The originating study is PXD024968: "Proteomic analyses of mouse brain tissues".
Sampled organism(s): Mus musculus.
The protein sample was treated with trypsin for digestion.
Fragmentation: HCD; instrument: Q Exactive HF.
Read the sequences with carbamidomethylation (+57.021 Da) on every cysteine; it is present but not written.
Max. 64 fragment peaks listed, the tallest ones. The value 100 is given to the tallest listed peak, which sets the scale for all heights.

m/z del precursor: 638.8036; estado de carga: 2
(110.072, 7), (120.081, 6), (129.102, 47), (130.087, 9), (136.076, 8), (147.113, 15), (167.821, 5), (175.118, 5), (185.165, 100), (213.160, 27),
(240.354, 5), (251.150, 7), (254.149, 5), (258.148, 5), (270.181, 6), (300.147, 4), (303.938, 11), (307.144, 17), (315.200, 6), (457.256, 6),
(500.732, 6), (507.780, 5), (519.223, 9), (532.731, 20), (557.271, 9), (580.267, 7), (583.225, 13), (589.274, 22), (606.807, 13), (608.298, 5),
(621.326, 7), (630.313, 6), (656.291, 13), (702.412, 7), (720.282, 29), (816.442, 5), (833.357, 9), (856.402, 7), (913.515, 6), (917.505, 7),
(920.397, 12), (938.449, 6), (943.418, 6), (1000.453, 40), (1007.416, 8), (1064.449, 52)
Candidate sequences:
1. VLGSSIHM(ox)ECK: 0.99
Modified residues: oxidation on M8 | Elemental formula: C52H89N15O18S2 | Protein match: Titin (Ttn, A2ASS6) | Location: 6137-6147 | Organism: Mus musculus | Precursor neutral mass: 1275.593 Da | Order not shown by the fragments: M8-E9
Assignments:
y1: 147.113
y2: 307.144
y4: 583.225
y5: 720.282
y6: 833.357
y7: 920.397
y8: 1007.416
y9: 1064.449
y9++: 532.731
y10++: 589.274
b2: 213.160
b3: 270.181
y1-H2O: 129.102
y1-NH3: 130.087
y4-CH4SO: 519.223
y7-CH4SO: 856.402
y9-CH4SO: 1000.453
y9-CH4SO++: 500.732
y10-CH4SO++: 557.271
y10-H2O++: 580.267
a2: 185.165
parent-CH4SO++: 606.807
internal IH: 251.150
internal LGS: 258.148
imm. H: 110.072